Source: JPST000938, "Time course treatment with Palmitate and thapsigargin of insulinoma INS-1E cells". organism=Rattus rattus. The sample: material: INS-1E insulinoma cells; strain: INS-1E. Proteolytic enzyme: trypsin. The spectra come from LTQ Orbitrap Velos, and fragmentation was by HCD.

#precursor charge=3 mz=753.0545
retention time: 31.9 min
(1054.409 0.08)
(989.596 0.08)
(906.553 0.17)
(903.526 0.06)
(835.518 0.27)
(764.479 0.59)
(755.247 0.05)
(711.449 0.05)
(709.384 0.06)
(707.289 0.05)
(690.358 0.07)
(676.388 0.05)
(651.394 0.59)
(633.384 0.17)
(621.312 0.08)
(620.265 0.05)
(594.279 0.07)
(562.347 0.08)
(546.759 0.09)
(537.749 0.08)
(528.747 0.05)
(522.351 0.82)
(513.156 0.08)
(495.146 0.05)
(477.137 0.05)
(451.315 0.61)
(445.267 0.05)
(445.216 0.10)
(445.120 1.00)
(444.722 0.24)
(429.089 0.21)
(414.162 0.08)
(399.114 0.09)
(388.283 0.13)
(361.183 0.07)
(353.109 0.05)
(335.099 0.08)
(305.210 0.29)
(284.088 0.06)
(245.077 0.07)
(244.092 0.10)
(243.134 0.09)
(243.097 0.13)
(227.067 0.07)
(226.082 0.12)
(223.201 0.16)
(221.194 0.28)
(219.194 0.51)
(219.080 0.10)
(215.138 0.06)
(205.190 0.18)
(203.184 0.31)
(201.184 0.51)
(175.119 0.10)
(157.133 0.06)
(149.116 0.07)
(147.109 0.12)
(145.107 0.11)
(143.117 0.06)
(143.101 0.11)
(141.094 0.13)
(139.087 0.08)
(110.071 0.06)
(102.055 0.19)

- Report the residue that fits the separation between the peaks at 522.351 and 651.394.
  It works out to 129.043, which fits glutamate (E) (residue mass 129.043).

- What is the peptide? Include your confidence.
  [Acetyl]-AENGDNEK[iTRAQ8plex]M[Oxidation]AALEAK[iTRAQ8plex]
Estimated confidence: confident

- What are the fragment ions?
  522.351 (y2) | 451.315 (y1) | 764.479 (y4) | 651.394 (y3) | 305.210 (intact tag) | 835.518 (y5) | 102.055 (E immonium) | 906.553 (y6) | 633.384 (y3-H2O) | 243.097 (b2) | 414.162 (b4) | 989.596 (y7-CH4SO) | 594.279 (b8-NH3(2+)) | 709.384 (internal EK[iTRAQ8plex]M[Oxidation]) | 445.267 (y6-NH3(2+)) | 755.247 (b7-NH3) | 676.388 (internal NEK[iTRAQ8plex])

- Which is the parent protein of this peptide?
  Lupus La protein homolog (Ssb, P38656, Rattus norvegicus), residues 2 to 16 (other genes whose proteins hold it: 1).